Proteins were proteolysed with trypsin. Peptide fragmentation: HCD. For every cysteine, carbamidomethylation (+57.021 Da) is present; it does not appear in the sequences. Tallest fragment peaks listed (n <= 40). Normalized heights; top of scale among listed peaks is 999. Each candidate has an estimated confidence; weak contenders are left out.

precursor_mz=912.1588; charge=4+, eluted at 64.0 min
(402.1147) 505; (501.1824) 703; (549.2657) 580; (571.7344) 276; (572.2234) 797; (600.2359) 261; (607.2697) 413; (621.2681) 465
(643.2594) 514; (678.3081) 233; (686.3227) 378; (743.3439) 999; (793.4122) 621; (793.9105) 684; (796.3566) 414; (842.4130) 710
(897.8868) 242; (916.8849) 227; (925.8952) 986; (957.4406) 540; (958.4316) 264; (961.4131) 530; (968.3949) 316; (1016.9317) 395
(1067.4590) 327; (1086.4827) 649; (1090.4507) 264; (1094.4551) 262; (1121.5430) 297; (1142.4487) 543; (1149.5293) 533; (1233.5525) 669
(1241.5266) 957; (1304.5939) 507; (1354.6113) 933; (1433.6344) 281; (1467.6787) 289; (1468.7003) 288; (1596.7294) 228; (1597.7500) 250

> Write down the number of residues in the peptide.
Peptide length = 34 residues.

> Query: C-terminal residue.
Arginine, symbol R.

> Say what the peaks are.
y5	549.2657
y6 +H	686.3227
y7 +G	743.3439
y8 +V	842.4130
y9 +D	957.4406
y10 +E	1086.4827
y11 +F	1233.5525
y12 +A	1304.5939
y13 +E	1433.6344
y18 2+	925.8952
y19 2+ +A	961.4131
b7	796.3566
b10 +GCE	1142.4487
b10 2+	571.7344
b11 +V	1241.5266
b11 2+	621.2681
b12 +L	1354.6113
b14 +LE	1596.7294
y18-H2O 2+	916.8849
y20-NH3 2+	1016.9317

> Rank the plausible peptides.
FLDEHPGGCEVLLEQAGSDGTEAFEDVGHSTDAR, near certain

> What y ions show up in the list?
y5, y6, y7, y8, y9, y10, y11, y12, y13, y18 and y19.

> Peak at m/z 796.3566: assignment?
m/z 796.3566 is due to b7, that is, the first 7 residues (FLDEHPG), charge 1+.